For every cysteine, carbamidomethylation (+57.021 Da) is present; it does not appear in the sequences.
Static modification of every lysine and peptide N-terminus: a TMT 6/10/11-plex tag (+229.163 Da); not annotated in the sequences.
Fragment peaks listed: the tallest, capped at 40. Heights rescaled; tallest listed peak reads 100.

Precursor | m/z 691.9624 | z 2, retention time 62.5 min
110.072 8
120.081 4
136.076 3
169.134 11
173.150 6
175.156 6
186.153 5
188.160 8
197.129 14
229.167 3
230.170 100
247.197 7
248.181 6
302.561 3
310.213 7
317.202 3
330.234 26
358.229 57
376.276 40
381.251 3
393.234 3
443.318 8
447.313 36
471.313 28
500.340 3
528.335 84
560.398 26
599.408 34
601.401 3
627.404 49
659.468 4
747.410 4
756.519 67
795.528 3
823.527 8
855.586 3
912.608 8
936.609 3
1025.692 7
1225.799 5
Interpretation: QLGVPVIAK
Chance of being right: 0.99
Mods: only the fixed ones
Formula: C59[13C]8H117N13[15N]2O15
Intensity explained: 89%
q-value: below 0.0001
Protein match: Titin (Ttn, A2ASS6)
Protein positions: 27170-27178
Order not fixed by the main ion series: none
Interpreted peaks:
110.072 8 none
120.081 4 none
136.076 3 none
169.134 11 internal VP-CO
173.150 6 none
175.156 6 none
186.153 5 none
188.160 8 none
197.129 14 internal VP
229.167 3 none
230.170 100 cleaved tag
247.197 7 none
248.181 6 none
302.561 3 none
310.213 7 internal PVI
317.202 3 none
330.234 26 y4++
358.229 57 b1
376.276 40 y1
381.251 3 internal PVIA
393.234 3 none
443.318 8 a2
447.313 36 y2
471.313 28 b2
500.340 3 a3
528.335 84 b3
560.398 26 y3
599.408 34 a4
601.401 3 none
627.404 49 b4
659.468 4 y4
747.410 4 none
756.519 67 y5
795.528 3 a6
823.527 8 b6
855.586 3 y6
912.608 8 y7
936.609 3 b7
1025.692 7 y8
1225.799 5 none

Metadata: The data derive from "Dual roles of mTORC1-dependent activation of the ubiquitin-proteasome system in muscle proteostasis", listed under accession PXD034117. organism=Mus musculus. Experimental condition: material: skeletal muscle. Proteins were cut into peptides with trypsin. Recorded on Q Exactive HF.